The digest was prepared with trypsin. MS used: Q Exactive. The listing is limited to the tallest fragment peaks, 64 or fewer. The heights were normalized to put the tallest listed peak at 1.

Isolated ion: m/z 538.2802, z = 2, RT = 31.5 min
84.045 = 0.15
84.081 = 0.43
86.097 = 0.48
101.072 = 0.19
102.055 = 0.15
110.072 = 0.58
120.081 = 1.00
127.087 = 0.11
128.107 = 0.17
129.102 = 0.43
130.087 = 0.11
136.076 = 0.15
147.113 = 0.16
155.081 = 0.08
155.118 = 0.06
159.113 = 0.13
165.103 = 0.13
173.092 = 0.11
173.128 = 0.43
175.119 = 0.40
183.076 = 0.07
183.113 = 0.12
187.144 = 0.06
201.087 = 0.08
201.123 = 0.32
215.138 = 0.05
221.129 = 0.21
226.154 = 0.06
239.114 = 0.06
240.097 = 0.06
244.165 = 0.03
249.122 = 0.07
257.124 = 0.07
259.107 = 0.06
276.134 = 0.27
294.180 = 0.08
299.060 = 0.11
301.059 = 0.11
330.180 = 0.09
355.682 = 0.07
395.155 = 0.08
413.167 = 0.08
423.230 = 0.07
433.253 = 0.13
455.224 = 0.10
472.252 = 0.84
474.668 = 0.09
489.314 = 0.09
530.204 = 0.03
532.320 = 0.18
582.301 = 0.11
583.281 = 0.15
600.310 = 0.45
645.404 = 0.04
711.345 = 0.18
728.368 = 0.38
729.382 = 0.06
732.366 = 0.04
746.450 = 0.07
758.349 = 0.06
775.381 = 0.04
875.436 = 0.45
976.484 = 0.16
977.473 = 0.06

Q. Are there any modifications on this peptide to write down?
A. None to report.

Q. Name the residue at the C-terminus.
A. Arginine, symbol R.

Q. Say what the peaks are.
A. 120.081 = Imm-F, 472.252 = y4, 600.310 = y5, 875.436 = y7, 173.128 = a2, 175.119 = y1, 728.368 = y6, 201.123 = b2, 276.134 = int. FQ, 221.129 = int. TF-CO, 101.072 = Imm-Q, 711.345 = y6-NH3, 976.484 = y8, 84.045 = Imm-E-H2O, 102.055 = Imm-E, 583.281 = y5-NH3, 183.113 = b2-H2O, 173.092 = int. AE-CO, 582.301 = y5-H2O, 455.224 = y4-NH3, 330.180 = b3-H2O, 201.087 = int. AE, 257.124 = int. QQ, 183.076 = int. AE-H2O, 355.682 = y6-H2O²⁺, 249.122 = int. TF

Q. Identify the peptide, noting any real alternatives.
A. VTFQQPAER
Reliability: confident, 99%

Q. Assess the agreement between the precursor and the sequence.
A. Calc. m/z 538.2802, error 0.0 ppm.